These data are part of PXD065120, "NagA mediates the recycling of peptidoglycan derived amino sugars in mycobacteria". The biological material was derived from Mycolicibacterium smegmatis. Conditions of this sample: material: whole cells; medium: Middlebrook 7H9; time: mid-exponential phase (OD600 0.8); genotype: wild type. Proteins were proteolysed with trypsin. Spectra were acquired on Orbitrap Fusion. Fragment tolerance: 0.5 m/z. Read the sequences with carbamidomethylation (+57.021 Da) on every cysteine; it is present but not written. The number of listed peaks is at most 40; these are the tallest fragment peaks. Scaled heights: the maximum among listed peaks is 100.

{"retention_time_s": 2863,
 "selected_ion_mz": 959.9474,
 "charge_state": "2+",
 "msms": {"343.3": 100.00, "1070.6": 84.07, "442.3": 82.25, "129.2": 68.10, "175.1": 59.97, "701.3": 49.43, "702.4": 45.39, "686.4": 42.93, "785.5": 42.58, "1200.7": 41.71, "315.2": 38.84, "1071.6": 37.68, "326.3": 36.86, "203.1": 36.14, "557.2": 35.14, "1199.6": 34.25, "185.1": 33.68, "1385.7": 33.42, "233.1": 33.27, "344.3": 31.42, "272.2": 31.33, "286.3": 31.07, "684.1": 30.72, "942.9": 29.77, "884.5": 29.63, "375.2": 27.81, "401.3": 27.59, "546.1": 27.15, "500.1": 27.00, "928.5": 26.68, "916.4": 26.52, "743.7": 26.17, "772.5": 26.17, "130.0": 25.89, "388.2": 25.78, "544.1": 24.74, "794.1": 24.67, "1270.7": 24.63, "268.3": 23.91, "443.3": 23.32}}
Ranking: {"TTTTEDAEGEVVEDVPAR": 0.99}
PTMs: none; Calculated monoisotopic mass: 1917.8803 Da; Precursor error: -0.1 ppm; Intensity explained: 48%; Bonds covered: 11 of 17; Protein match: tRNA pseudouridine synthase B (truB, I7G914); Precursor neutral mass: 1917.880 Da; Residues whose order the peaks leave open: T3-E5, G9-E10, P16-R18
Ion assignments:
* 343.3 = y(3)
* 1070.6 = y(10)
* 442.3 = y(4)
* 175.1 = y(1) or a(2)
* 686.4 = y(6)
* 785.5 = y(7)
* 1071.6 = y(10) iso1
* 203.1 = b(2)
* 557.2 = y(5)
* 1199.6 = y(11)
* 185.1 = b(2)-H2O
* 1385.7 = y(13)
* 884.5 = y(8)
* 388.2 = b(4)-NH3
* 1270.7 = y(12)
* 443.3 = y(4) iso1